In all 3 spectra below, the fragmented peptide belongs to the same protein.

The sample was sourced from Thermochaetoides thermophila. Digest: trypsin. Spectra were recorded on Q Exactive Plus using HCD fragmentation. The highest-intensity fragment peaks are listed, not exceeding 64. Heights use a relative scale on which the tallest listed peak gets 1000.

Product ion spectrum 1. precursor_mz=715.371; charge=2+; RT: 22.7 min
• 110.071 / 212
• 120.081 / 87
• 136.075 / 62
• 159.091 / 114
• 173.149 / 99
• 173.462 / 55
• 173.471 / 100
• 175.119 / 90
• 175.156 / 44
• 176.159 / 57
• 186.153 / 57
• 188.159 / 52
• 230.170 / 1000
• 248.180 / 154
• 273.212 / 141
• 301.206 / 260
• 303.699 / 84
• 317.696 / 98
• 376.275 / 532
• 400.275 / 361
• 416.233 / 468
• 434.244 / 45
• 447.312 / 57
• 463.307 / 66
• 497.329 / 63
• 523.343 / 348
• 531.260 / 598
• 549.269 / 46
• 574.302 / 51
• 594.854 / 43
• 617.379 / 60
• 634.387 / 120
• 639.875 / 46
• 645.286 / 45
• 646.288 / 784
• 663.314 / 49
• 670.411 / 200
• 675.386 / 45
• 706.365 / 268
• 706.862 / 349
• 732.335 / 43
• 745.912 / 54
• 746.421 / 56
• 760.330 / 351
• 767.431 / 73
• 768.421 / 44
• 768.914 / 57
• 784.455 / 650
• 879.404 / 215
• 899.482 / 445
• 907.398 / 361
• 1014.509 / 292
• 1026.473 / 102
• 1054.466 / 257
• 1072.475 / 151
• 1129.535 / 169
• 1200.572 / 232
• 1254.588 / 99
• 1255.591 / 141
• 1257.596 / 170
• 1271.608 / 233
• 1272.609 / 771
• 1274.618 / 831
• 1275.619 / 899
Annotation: 230.170 tag ion, 646.288 b4, 784.455 y4, 531.260 b3, 376.275 y1, 416.233 b2, 899.482 y5, 907.398 b6, 760.330 b5, 706.862 p-NH3++, 523.343 y2, 1014.509 y6, 706.365 p-H2O++, 301.206 b1, 1054.466 b7, 879.404 a6, 670.411 y3, 1129.535 y7, 273.212 a1, 1026.473 a7, 120.081 F immonium, 767.431 y4-NH3, 732.335 a5
Proposed peptide: [TMT6plex]-ADDDNFFK[TMT6plex]
Conf.: 0.99
Next best: nothing close

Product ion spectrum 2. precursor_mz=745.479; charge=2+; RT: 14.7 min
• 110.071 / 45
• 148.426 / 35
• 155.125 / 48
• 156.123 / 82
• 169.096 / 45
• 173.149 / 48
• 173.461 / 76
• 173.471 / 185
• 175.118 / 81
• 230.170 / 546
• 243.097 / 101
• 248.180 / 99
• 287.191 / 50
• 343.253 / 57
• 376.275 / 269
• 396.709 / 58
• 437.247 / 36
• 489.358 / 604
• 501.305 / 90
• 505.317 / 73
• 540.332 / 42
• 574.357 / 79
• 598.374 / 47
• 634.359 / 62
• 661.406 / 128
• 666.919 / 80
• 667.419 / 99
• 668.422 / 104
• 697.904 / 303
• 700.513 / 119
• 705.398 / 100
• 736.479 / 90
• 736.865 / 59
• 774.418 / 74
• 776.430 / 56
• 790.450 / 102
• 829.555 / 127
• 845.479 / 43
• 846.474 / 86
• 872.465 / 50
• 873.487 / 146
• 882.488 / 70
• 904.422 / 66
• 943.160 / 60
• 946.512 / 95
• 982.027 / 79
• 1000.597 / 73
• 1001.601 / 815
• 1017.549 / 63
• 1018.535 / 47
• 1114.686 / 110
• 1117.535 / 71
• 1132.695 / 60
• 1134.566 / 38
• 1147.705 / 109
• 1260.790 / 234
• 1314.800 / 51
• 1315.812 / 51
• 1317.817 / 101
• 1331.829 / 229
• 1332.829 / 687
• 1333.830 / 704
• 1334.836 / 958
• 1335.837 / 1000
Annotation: 1001.601 b5, 489.358 y2, 230.170 tag ion, 376.275 y1, 661.406 y4, 829.555 b3, 700.513 b2, 1114.686 b6, 1147.705 y6, 790.450 y5, 736.479 p-H2O++, 501.305 b5++, 574.357 y6++, 343.253 b1
Proposed peptide: [TMT6plex]-LK[TMT6plex]EGDIK[TMT6plex]
Conf.: 0.95
Next best: nothing close

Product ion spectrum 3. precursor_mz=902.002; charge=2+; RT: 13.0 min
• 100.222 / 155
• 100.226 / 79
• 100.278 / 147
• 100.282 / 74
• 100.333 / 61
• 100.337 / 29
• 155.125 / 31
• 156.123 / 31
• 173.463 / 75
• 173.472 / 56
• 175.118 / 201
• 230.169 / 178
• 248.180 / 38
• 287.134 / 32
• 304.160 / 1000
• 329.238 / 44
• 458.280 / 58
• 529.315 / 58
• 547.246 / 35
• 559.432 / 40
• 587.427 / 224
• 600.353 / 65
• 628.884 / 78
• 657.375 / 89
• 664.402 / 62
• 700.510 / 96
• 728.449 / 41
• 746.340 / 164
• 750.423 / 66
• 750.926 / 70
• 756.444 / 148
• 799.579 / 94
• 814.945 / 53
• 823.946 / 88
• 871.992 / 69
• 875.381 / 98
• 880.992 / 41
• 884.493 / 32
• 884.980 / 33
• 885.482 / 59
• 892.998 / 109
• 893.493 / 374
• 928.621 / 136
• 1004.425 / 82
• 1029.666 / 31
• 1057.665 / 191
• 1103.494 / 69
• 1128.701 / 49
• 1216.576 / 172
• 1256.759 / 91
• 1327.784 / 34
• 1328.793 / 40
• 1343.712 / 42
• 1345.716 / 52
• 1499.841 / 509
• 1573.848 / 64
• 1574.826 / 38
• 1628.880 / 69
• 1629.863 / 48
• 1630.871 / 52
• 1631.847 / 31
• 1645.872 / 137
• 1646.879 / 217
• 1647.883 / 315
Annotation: 304.160 y2, 1499.841 b10, 893.493 p-NH3++, 587.427 b1, 175.118 y1, 1057.665 b5, 230.169 tag ion, 1216.576 y11, 746.340 y7, 928.621 b4, 892.998 p-H2O++, 875.381 y8, 700.510 b2, 799.579 b3, 1256.759 b7, 1004.425 y9, 628.884 b7++, 750.926 b10++ iso1, 1103.494 y10, 1628.880 b11, 750.423 b10++, 664.402 b8++, 814.945 b11++, 1128.701 b6, 559.432 a1, 1328.793 b8 iso1, 547.246 y5, 1327.784 b8, 287.134 y2-NH3, 1029.666 a5
Proposed peptide: [TMT6plex]-K[TMT6plex]LVEEAQAGDER
Conf.: 0.99
Next best: nothing close

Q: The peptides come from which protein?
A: Putative ribosome associated protein (CTHT_0006310, G0RYD6, Chaetomium thermophilum).

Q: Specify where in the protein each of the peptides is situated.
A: ADDDNFFK (143-150), KLVEEAQAGDER (280-291), LKEGDIK (436-442).

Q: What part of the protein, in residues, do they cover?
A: Sequence coverage is 6% (27 of 446 residues).